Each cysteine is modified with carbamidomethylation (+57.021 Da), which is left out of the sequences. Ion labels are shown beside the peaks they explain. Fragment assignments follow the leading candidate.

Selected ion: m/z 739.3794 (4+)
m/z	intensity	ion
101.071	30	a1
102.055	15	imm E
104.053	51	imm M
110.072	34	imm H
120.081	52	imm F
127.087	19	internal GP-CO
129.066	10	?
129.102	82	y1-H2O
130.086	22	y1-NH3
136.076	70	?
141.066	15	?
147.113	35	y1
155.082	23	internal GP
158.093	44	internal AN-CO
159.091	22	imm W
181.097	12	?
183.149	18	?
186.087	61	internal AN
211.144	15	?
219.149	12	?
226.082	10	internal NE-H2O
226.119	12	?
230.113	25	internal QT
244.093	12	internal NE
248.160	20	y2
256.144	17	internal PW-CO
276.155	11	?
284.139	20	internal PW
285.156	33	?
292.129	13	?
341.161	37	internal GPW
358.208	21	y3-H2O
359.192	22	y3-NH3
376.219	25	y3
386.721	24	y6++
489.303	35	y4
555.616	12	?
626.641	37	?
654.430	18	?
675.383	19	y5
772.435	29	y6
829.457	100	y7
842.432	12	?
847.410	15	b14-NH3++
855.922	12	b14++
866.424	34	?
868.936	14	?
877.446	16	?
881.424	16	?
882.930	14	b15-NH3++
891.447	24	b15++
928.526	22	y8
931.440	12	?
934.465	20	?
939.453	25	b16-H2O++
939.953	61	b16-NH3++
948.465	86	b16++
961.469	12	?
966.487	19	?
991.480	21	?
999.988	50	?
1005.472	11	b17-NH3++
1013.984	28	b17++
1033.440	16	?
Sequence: QQSNEHLRRQFASQANMVGPWIQTK
ID confidence: 90%
Formula: C127H200N42O38S; Calculated monoisotopic mass: 2953.4729 Da; Precursor mass error: +5.3 ppm; Cleavages seen: 11 of 24; Organism: Mus musculus; Neutral mass: 2953.488 Da

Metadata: The sample comes from Mus musculus. Experimental condition: fraction: SAX fraction pH 3. Cleavage enzyme: trypsin. The fragmentation method was HCD.